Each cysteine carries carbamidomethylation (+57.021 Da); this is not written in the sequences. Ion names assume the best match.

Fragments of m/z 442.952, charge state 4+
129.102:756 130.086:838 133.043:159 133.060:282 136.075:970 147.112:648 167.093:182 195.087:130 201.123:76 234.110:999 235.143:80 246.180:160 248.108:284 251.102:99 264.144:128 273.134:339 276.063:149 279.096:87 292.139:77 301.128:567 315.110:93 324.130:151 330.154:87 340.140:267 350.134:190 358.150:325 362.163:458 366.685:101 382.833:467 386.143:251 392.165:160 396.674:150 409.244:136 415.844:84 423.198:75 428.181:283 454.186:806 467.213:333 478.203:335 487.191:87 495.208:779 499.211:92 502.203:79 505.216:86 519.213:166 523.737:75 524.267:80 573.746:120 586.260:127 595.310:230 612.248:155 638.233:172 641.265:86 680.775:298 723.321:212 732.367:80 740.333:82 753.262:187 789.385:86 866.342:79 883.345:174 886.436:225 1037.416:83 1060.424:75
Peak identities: y1 +K at 147.11; y2 +V at 246.18; y3 +Y at 409.24; y4 +D at 524.27; y5 +A at 595.31; y6 +H at 732.37; y6++ at 366.69; y7 +G at 789.39; y8 +P at 886.44; y9++ +C at 523.74; b2 +HY at 301.13; b3 +G at 358.15; b4 +H at 495.21; b4++ at 248.11; b6 +ID at 723.32; b6++ at 362.16; b7 +C at 883.35; b9 +PG at 1037.42; b9++ at 519.21; b10+++ +H at 392.17; b11+++ +A at 415.84; b12++ +D at 680.78; b12+++ at 454.19; y1-H2O at 129.10; y1-NH3 at 130.09; b3-H2O at 340.14; a2 at 273.13; a3 at 330.15; a4 at 467.21; GH-CO internal at 167.09; GH internal at 195.09; DY-CO internal at 251.10; DC internal at 276.06; DY internal at 279.10; PGH internal at 292.14; CPG internal at 315.11; HAD internal at 324.13; ADY internal at 350.13; GHID internal at 423.20; PGHAD internal at 478.20; HADY internal at 487.19; PGHADY internal at 641.27; immonium C(cam) at 133.04; immonium Y at 136.08
Candidates:
1) HYGHIDCPGHADYVK	99%
Theoretical neutral mass: 1767.7787 Da | Intensity explained: 75% | Protein: Elongation factor Tu, chloroplastic (TufA, B7GA11) | Precursor neutral mass: 1767.779 Da | Residues the ladder does not order: H1-Y2, I5-D6

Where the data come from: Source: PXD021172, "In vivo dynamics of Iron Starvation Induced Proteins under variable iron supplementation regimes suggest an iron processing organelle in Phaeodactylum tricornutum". In terms of species, the sample is from Phaeodactylum tricornutum. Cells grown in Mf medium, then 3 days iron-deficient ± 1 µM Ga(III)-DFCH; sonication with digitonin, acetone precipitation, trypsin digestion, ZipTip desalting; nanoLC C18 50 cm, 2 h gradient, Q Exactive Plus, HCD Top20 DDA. Sample conditions: material: cells. Digestion enzyme: trypsin. Note that the instrument was Q Exactive Plus.